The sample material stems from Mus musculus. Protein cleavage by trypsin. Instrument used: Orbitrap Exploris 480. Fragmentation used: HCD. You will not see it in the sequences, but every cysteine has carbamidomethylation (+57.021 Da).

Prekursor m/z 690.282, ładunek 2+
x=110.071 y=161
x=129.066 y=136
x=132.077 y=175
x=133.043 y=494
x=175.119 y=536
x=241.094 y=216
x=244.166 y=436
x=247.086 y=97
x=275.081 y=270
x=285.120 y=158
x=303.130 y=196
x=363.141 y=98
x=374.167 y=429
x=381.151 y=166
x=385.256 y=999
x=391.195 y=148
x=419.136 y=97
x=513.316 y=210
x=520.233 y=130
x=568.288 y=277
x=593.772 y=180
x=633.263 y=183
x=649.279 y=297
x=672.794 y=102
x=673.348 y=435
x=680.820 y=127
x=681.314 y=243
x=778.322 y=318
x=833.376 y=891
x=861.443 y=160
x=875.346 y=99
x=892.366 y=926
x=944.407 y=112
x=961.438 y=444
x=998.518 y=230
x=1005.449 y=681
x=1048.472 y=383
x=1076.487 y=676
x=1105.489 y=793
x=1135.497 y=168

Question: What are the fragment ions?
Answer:
175.119  y1 +R
385.256  y3 +PI
513.316  y4 +Q
673.348  y5 +C
833.376  y6 +C
961.438  y7 +Q
1048.472  y8 +S
1105.489  y9 +G
633.263  y10^2+ +C
275.081  b3 +GGC
419.136  b5 +GS
944.407  y7-NH3
247.086  a3
133.043  imm. C(cam)

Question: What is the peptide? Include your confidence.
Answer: GGCGSQCCQPIR [0.99]

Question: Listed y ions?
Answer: y1, y3, y4, y5, y6, y7, y8, y9 and y10.

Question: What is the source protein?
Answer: Slit homolog 3 protein (Slit3, Q9WVB4), residues 1480 to 1491.